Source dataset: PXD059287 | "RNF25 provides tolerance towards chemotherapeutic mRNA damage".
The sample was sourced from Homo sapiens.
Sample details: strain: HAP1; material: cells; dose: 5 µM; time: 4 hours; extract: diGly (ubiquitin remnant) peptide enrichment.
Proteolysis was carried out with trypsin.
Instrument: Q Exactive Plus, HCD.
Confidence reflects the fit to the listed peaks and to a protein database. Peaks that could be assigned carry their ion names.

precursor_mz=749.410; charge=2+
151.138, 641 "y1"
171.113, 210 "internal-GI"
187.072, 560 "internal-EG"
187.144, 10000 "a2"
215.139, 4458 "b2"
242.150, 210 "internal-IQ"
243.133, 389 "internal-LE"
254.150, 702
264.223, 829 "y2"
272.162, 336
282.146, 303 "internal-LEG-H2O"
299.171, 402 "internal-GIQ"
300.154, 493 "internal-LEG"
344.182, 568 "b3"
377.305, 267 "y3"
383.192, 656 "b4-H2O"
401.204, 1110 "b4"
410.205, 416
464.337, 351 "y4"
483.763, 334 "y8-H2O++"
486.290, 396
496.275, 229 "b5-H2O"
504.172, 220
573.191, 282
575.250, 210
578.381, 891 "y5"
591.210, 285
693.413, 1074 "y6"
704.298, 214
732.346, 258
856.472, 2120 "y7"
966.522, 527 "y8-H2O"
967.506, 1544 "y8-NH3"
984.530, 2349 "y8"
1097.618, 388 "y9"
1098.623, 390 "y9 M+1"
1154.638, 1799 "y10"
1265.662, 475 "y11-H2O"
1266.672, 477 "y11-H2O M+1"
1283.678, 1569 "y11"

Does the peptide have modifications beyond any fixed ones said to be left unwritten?
Affirmative: a SILAC label on K13.

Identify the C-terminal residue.
Lysine, i.e. K.

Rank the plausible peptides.
1. TLEGIQYDNSILK[Label:2H(4)] (99%)

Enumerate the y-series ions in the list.
y1, y2, y3, y4, y5, y6, y7, y8, y9, y10 and y11.